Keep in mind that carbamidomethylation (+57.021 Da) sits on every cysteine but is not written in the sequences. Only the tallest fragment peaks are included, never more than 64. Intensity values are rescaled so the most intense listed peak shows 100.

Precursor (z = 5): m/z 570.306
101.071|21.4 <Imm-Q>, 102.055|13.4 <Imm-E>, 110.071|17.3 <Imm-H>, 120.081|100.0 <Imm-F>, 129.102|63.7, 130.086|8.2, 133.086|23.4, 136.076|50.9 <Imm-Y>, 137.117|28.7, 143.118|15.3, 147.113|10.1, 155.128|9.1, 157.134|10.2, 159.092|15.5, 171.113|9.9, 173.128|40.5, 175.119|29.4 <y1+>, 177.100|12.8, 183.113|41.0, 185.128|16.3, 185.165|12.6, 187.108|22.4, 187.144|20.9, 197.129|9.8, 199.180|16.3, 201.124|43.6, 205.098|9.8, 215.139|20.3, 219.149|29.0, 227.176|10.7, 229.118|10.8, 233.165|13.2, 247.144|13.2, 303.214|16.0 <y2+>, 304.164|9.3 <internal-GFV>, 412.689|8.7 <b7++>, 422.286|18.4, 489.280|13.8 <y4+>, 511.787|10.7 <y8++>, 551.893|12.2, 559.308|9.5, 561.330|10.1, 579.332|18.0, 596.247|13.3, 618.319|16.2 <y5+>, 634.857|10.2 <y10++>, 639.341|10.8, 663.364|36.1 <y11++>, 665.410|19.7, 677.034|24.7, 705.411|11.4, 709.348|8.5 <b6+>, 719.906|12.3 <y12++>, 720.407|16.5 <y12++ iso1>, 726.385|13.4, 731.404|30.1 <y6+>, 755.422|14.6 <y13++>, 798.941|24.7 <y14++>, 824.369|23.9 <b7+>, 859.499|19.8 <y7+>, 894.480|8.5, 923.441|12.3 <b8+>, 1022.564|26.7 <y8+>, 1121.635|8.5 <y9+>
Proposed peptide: LCHNALDVQSLSALGFVYKLEGEKR
Posterior probability: 99%
Modifications: only the fixed ones | Molecular formula: C126H203N35O38S | Backbone bonds with an ion: 16 of 24 | Species: Homo sapiens | Precursor neutral mass: 2846.494 Da | Order not fixed by the main ion series: L1-L6, Q9-L11, G22-E23

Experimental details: The sample comes from Homo sapiens. The sample: material: breast tumour tissue (FFPE) spiked with super-SILAC mix. Digested with trypsin. The spectra were recorded with HCD fragmentation.